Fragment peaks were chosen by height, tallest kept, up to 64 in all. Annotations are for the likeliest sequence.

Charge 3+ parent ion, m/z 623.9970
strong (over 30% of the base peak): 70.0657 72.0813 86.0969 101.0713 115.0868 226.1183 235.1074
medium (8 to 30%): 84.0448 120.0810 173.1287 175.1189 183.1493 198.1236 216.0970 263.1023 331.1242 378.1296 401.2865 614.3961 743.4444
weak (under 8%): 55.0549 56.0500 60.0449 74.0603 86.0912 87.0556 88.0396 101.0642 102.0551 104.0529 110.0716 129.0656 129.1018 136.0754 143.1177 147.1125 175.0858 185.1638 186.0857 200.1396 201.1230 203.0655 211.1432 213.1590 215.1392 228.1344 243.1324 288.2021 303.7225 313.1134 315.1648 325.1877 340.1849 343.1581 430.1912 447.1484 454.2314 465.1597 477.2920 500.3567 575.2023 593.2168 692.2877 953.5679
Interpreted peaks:
- 70.07: immonium P
- 235.11: a2
- 226.12: internal PQ
- 86.10: immonium L/I
- 72.08: immonium V
- 101.07: immonium Q
- 263.10: b2
- 120.08: immonium F
- 84.04: immonium E-H2O
- 183.15: internal PL-CO
- 378.13: b3
- 198.12: internal PQ-CO
- 216.10: internal SQ
- 175.12: y1
- 331.12: internal DSQ
- 614.40: y5
- 401.29: y3
- 743.44: y6
- 211.14: internal PL
- 313.11: internal DSQ-H2O
- 593.22: b5
- 430.19: internal DSQV
- 203.07: internal DS
- 213.16: internal VI
- 692.29: b6
- 87.06: immonium N
- 185.16: internal VI-CO
- 315.16: internal SQV
- 447.15: b4-H2O
- 288.20: y2
- 465.16: b4
- 88.04: a1
- 340.18: internal PLE
- 200.14: internal QV-CO
- 500.36: y4
- 102.06: immonium E
- 575.20: b5-H2O
- 325.19: internal QVP
- 953.57: y8
- 243.13: internal LE
- 343.16: internal ENV
- 60.04: immonium S
- 477.29: y8++
- 215.14: internal LE-CO
- 228.13: internal QV
- 454.23: internal PLEN
Candidates, best first: {"DFDSQVPQPLENVILR": 0.99}
Calculated mass: 1868.9632 Da
Matched intensity: 86%

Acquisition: The sample derives from Fructobacillus tropaeoli. Sample conditions: strain: CRL 2034; material: cell-free extract; medium: MRSf; time: 24 h growth; extract: size-exclusion chromatography selenium peak fraction, trypsin digest. Digest: trypsin. The peptide ions were fragmented by HCD; the mass spectrometer was Q Exactive HF.